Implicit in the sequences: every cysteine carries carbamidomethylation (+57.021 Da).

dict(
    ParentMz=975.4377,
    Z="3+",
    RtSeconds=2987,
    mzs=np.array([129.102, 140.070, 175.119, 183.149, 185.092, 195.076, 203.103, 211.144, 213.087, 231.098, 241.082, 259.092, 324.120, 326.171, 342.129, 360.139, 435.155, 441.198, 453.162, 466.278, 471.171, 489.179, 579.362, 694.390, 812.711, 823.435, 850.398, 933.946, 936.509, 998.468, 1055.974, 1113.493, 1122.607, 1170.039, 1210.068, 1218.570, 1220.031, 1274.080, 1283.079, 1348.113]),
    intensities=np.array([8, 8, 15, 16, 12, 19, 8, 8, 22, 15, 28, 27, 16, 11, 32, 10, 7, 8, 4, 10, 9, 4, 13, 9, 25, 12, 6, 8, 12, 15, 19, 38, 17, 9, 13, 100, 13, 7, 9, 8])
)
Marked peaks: 175.12 y1 +R, 466.28 y3 +YK, 579.36 y4 +I, 694.39 y5 +D, 823.44 y6 +E, 936.51 y7 +L, 1122.61 y8 +W, 933.95 y14^2, 998.47 y15^2 +E, 1055.97 y16^2 +D, 1113.49 y17^2 +D, 1170.04 y18^2 +I, 1218.57 y19^2 +P, 1283.08 y20^2 +E, 231.10 b2 +ET, 360.14 b3 +E, 489.18 b4 +E, 1210.07 y19-17^2, 1274.08 y20-18^2, 213.09 b2-18, 342.13 b3-18, 471.17 b4-18, 203.10 a2, 183.15 int(PI-28), 211.14 int(PI), 241.08 int(EE-18), 259.09 int(EE), 326.17 int(PID), 441.20 int(PIDD)
Putative peptide: ETEEPIDDEEQDDEKWLEDIYKR, probability 99%
Modified residues: none
Calculated monoisotopic mass: 2923.2883 Da
Precursor mass error: +1.0 ppm
Bonds covered: 15 of 22
Order taken from the database: E1-T2, E10-K15, Y21-K22

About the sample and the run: The biological material was derived from Homo sapiens. Fragmentation type: HCD.